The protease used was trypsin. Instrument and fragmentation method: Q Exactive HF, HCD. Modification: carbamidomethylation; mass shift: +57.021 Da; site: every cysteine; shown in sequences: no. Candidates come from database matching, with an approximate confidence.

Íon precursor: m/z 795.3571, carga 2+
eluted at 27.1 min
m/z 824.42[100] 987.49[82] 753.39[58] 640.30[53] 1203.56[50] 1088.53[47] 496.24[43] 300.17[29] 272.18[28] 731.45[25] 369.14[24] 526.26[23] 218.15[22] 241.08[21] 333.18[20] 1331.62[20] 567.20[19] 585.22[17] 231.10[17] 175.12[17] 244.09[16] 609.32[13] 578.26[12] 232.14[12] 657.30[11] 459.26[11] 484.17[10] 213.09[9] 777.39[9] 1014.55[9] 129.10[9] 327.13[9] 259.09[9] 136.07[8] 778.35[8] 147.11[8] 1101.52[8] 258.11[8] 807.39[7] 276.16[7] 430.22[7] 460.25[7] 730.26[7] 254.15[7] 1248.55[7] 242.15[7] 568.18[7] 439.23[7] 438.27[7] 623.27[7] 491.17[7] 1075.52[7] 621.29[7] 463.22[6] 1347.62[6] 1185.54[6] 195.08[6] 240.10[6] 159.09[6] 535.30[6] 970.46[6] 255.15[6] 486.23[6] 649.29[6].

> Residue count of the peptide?
Length: 13 residues.

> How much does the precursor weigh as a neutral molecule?
In daltons, 1588.700, from (m/z − 1.00728) × 2.

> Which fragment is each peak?
Y immonium 136.07; y1 175.12; a2 231.10; int EQ-H2O 240.10; b2-H2O 241.08; int QD 244.09; int EQ 258.11; b2 259.09; y2 276.16; b3-H2O 369.14; y3 439.23; b4-H2O 484.17; y4 526.26; b5-H2O 585.22; y5-NH3 623.27; y5 640.30; y11-H2O²⁺ 657.30; y6 753.39; y7 824.42; y8-NH3 970.46; y8 987.49; y9 1088.53; y10 1203.56; y11 1331.62

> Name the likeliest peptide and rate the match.
EEQDTYALNSYTR
Match confidence: 99%
Competing matches: none

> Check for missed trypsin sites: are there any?
The peptide contains none.

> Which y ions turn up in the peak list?
y1, y2, y3, y4, y5, y6, y7, y8, y9, y10 and y11.

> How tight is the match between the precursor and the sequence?
The deviation from the calculated m/z of 795.3575 is -0.6 ppm.

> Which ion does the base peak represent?
The ion y7 accounts for m/z 824.42: the last 7 residues (ALNSYTR), charge 1+.